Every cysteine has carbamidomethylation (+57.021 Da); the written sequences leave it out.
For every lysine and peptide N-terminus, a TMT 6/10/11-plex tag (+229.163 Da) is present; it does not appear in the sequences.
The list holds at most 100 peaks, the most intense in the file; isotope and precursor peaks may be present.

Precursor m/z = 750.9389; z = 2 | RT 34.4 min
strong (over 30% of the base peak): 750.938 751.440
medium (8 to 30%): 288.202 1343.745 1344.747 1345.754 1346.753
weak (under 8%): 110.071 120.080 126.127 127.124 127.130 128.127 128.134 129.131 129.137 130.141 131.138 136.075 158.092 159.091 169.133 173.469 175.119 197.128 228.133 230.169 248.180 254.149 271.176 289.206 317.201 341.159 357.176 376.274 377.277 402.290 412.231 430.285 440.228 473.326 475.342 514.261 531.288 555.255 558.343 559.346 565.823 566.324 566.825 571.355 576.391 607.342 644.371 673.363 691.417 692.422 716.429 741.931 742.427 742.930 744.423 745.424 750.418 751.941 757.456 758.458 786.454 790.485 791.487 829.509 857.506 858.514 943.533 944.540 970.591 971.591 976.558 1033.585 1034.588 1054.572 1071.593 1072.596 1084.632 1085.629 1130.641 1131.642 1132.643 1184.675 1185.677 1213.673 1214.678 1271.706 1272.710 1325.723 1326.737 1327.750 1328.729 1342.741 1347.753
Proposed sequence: SIQWILNEIR - high, 99%
Monoisotopic mass: 1499.8663 Da
Precursor mass error: -2.0 ppm
Matched intensity: 73%
Bond coverage: 9 of 9
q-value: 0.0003
Protein match: glycerol-3-phosphate dehydrogenase (CTHT_0001210, G0RZ04)
Protein positions: 385-394
Taxon: Chaetomium thermophilum
Precursor neutral mass: 1499.863 Da
Order not fixed by the main ion series: none
Labelled peaks: 175.119 -> y1 | 288.202 -> y2 | 531.288 -> y4 | 644.371 -> y5 | 757.456 -> y6 | 943.533 -> y7 | 1071.593 -> y8 | 1184.675 -> y9 | 317.201 -> b1 | 430.285 -> b2 | 558.343 -> b3 | 744.423 -> b4 | 857.506 -> b5 | 970.591 -> b6 | 1084.632 -> b7 | 1213.673 -> b8 | 158.092 -> y1-17 | 271.176 -> y2-17 | 514.261 -> y4-17 | 1054.572 -> y8-17 | 402.290 -> a2 | 716.429 -> a4 | 829.509 -> a5 | 1185.677 -> a8 | 741.931 -> p-18^2 | 742.427 -> p-17^2 | 750.938 -> p^2 | 228.133 -> internal-LN | 357.176 -> internal-LNE | 159.091 -> immonium W | 230.169 -> tag ion | 126.127 -> tag reporter | 127.124 -> tag reporter | 127.130 -> tag reporter | 128.127 -> tag reporter | 128.134 -> tag reporter | 129.131 -> tag reporter | 129.137 -> tag reporter | 130.141 -> tag reporter | 131.138 -> tag reporter | 289.206 -> y2 13C | 559.346 -> b3 13C | 742.930 -> p-17^2 13C | 745.424 -> b4 13C | 751.440 -> p^2 13C | 751.941 -> p^2 13C2 | 758.458 -> y6 13C | 858.514 -> b5 13C | 944.540 -> y7 13C | 971.591 -> b6 13C | 1072.596 -> y8 13C | 1085.629 -> b7 13C | 1214.678 -> b8 13C

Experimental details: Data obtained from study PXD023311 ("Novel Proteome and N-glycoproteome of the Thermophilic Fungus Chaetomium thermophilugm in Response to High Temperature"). Biological source: Thermochaetoides thermophila. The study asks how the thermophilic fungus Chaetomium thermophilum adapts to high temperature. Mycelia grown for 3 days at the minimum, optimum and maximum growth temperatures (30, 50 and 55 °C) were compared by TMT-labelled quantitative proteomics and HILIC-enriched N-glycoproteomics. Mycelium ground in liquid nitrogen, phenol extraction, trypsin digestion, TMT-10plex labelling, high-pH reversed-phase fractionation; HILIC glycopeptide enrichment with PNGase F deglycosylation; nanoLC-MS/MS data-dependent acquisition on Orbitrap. Recorded for this sample: strain: CGMCC 3.17990; material: mycelium; medium: CCM medium; time: 3 days growth; temperature: 30, 50 and 55 °C mixed in one TMT set; fraction: 7. The proteins had been digested by trypsin. MS instrument: Q Exactive Plus | fragmentation: HCD.